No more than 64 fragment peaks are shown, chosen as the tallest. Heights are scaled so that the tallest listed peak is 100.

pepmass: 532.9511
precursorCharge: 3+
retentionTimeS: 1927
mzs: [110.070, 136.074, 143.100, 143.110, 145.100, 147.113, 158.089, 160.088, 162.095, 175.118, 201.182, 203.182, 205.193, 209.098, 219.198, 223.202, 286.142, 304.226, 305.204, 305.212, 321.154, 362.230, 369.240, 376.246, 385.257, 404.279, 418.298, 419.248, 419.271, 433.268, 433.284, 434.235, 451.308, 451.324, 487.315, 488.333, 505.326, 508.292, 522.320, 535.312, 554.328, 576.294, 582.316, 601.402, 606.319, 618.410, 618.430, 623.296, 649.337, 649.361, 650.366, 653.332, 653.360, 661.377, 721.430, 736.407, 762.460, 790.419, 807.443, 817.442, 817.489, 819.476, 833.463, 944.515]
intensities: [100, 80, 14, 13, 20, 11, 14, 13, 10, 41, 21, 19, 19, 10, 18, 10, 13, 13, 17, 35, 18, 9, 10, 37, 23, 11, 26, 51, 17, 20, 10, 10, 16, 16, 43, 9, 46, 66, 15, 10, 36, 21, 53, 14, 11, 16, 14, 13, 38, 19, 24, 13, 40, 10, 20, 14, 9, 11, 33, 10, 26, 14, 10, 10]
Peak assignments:
175.12,y1
508.29,y4
736.41,y6
807.44,y7
944.52,y8
419.25,b1
582.32,b2
653.36,b3
790.42,b4
158.09,y1-NH3
321.15,y2-NH3
434.24,y3-NH3
554.33,a2
286.14,internal-LDG
110.07,imm(H)
136.07,imm(Y)
305.21,tag ion
Leading candidate: [iTRAQ8plex]-NYAHALDGLYR
Reliability: high, 99%
Elemental formula: C65[13C]7H109N20[15N]O20
Error: -3.0 ppm
Share of listed intensity explained: 44%
Bond coverage: 7 of 10
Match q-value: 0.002
Protein's organism: Felis catus
Order not fixed by the main ion series: L6-D7, G8-Y10

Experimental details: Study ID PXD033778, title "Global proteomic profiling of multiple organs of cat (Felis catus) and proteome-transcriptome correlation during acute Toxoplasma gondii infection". The sample was obtained from Felis catus. Sample details: time: 7 days post-infection. Proteins were cut into peptides with trypsin. Instrument = TripleTOF 5600.